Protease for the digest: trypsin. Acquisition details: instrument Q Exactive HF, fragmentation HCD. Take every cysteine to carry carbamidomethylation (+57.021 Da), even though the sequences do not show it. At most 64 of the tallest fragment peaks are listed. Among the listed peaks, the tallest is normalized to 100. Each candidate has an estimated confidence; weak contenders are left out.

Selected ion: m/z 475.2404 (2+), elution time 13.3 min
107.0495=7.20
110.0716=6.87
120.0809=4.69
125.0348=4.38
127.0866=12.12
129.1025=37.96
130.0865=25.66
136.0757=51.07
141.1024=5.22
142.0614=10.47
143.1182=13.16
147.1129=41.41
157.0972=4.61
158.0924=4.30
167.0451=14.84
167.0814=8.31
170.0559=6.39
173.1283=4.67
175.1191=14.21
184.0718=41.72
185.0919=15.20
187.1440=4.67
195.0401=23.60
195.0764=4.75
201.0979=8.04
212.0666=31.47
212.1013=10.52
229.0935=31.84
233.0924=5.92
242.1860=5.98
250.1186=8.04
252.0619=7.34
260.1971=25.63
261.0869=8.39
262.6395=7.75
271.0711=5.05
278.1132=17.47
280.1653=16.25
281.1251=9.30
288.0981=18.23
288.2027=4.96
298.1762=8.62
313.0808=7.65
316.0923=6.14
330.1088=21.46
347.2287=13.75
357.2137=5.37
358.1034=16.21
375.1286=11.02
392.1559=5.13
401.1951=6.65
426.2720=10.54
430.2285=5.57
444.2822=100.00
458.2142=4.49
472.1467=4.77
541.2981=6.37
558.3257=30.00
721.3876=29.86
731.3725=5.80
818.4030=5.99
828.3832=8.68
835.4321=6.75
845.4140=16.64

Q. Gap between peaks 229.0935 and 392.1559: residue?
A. With a residue mass of 163.0633, tyrosine (Y) matches the gap of 163.0624.

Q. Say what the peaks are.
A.
- y1 +K, 147.1129
- y2 +L, 260.1971
- y3 +S, 347.2287
- y4 +P, 444.2822
- y5 +N, 558.3257
- y6 +Y, 721.3876
- y7 +N, 835.4321
- b2 +NN, 229.0935
- b3 +Y, 392.1559
- y1-H2O, 129.1025
- y1-NH3, 130.0865
- y2-H2O, 242.1860
- y4-H2O, 426.2720
- y5-NH3, 541.2981
- y7-NH3, 818.4030
- b2-NH3, 212.0666
- b3-NH3, 375.1286
- a2, 201.0979
- int. PS-CO, 157.0972
- int. PS-H2O, 167.0814
- int. PS, 185.0919
- int. NP, 212.1013
- int. NY-CO, 250.1186
- int. NY, 278.1132
- int. PSL-H2O, 280.1653
- int. PSL, 298.1762
- Imm-Y, 136.0757

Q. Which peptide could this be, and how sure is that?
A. NNYNPSLK
Probability correct: 0.99

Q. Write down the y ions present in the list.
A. y1, y2, y3, y4, y5, y6 and y7.

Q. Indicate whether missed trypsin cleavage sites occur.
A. The peptide contains none.

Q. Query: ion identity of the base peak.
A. m/z 444.2822 = y4; the last 4 residues (PSLK), charge 1+.